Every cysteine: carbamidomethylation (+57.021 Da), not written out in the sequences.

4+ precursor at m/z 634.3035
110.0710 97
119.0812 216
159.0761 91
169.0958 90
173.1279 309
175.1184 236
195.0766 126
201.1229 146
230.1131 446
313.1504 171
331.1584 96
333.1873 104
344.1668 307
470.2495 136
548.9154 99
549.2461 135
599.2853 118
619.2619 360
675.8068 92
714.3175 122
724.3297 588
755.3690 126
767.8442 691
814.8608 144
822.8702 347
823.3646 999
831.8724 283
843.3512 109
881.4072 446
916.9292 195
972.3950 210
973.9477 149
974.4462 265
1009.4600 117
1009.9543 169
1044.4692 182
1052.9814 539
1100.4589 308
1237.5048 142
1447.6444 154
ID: TQTVSANAVQSPLHQEEDEHSAR, confident, 99%
PTMs: none
Formula: C103H164N34O41
Theoretical neutral mass: 2533.1793 Da
Mass error: +2.2 ppm
Backbone bonds with an ion: 20 of 22
Source protein: DNA/RNA non-specific endonuclease (TGME49_208710, S8FF13)
Residues: 894-916
Precursor neutral mass: 2533.185 Da
Explained peaks: 823.3646: y14-NH3++, 767.8442: y13++, 724.3297: y12++, 1052.9814: y19++, 230.1131: b2, 881.4072: y15++, 619.2619: y10++, 822.8702: y14-H2O++, 173.1279: internal TV-CO, 1100.4589: y9, 831.8724: y14++, 974.4462: y17++ isotope, 175.1184: y1, 972.3950: y8, 916.9292: y16++, 1044.4692: y19-NH3++, 313.1504: b3-H2O, 1009.9543: y18++ isotope, 1447.6444: y12, 973.9477: y17++, 201.1229: internal TV, 1237.5048: y10, 470.2495: y4, 755.3690: b8-H2O, 714.3175: y6, 599.2853: y5, 1009.4600: y18++, 843.3512: y7, 333.1873: y3, 110.0710: Imm-H, 331.1584: b3, 675.8068: y11++, 159.0761: internal SA

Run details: The analysed material came from Toxoplasma gondii ME49. The sample: strain: ME49; extract: in-gel tryptic digest. The enzyme used for digestion was trypsin. Recorded on Orbitrap Eclipse.